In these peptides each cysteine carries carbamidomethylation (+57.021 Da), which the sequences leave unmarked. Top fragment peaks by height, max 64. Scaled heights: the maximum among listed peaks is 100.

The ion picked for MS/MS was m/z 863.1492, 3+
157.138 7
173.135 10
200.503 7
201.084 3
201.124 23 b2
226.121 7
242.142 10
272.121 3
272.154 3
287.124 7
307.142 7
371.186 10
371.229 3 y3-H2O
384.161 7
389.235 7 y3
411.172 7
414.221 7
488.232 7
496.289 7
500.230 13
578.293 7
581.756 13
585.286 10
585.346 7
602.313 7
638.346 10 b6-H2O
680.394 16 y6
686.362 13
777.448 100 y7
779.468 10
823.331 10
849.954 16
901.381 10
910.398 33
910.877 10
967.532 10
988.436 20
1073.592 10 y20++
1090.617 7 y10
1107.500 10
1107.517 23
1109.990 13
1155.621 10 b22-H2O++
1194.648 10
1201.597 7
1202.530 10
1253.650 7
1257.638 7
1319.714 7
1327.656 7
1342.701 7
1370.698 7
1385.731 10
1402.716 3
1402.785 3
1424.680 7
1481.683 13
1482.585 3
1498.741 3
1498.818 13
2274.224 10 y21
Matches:
#1 SILQDVGVTDLKDIEALPPPPEIK, probability 90%
Calculated mass: 2586.4156 Da | Bond coverage: 7 of 23 | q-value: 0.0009 | Species: Actinidia chinensis

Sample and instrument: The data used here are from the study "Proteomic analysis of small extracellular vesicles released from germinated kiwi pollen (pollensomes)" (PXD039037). Sample source (organism): Actinidia chinensis. The peptides come from proteins digested with trypsin. Data were collected on TripleTOF 6600.